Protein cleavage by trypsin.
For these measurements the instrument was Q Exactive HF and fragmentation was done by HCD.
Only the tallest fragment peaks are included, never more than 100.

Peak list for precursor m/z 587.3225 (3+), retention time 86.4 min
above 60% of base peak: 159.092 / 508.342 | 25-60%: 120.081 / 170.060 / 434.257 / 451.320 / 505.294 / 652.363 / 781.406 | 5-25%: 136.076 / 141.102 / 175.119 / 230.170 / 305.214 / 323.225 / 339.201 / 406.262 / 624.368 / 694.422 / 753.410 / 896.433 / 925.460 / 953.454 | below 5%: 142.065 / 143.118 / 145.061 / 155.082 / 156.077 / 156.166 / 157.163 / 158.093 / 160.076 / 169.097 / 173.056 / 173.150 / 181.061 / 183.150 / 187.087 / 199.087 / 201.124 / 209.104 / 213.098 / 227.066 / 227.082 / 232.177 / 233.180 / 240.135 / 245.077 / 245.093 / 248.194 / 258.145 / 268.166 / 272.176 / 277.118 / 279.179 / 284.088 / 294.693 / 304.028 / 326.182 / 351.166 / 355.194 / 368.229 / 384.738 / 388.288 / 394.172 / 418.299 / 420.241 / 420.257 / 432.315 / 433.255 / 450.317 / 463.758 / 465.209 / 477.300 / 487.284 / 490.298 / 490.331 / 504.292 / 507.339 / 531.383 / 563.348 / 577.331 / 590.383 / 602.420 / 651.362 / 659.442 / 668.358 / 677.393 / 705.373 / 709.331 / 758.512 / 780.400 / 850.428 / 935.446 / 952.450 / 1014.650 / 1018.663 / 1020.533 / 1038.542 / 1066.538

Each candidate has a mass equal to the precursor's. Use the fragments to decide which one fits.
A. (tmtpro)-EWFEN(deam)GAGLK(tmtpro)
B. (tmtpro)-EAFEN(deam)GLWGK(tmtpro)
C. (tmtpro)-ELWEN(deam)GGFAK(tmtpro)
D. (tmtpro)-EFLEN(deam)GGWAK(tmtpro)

Answer: B

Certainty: 99%
Ion assignments:
y1	451.320
y2	508.342
y3	694.422
b1	434.257
b2	505.294
b3	652.363
b4	781.406
b5	896.433
b6	953.454
b7	1066.538
y2-H2O	490.331
y3-NH3	677.393
y3-NH3²⁺	339.201
b2-H2O	487.284
b6-H2O	935.446
a1	406.262
a2	477.300
a3	624.368
a4	753.410
a6	925.460
a7	1038.542
internal N(deam)G-CO	145.061
internal N(deam)G	173.056
internal EN(deam)-H2O	227.066
internal EN(deam)	245.077
internal FE	277.118
imm F	120.081
imm W	159.092
intact tag	305.214